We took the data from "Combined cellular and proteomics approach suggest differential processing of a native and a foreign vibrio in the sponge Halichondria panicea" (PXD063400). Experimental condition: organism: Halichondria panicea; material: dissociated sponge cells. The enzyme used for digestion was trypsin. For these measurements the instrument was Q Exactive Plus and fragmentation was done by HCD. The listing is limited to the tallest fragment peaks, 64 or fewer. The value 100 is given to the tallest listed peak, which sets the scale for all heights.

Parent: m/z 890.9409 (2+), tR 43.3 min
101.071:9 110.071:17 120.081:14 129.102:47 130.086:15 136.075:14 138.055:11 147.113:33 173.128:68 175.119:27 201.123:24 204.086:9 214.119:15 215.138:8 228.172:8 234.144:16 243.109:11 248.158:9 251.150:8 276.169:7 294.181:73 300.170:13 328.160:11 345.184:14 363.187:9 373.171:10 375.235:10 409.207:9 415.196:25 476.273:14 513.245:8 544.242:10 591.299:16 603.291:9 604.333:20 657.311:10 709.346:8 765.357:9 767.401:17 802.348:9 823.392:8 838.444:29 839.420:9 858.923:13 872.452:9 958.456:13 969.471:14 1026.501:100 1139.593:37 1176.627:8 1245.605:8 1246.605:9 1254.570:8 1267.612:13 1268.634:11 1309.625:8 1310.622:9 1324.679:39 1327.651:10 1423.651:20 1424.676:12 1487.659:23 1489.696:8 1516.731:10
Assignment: TVGDVNTDRPGM[Oxidation]LDFK [toss-up]; alternatively TVGDVNTDRP[Oxidation]GMLDFK [long shot]
The peaks do not settle the modification site.
Measured neutral mass: 1779.867 Da
Peak identities (best match): Imm-F at 120.081; y1-H2O at 129.102; y1-NH3 at 130.086; y1 at 147.113; a2 at 173.128; b2 at 201.123; y2-H2O at 276.169; y2 at 294.181; b4 at 373.171; y3 at 409.207; b8 at 802.348; y7 at 823.392; prec-CH4SO++ at 858.923; b9 at 958.456; y11 at 1309.625; y11 isotope at 1310.622; b14 at 1487.659; y14-CH4SO at 1516.731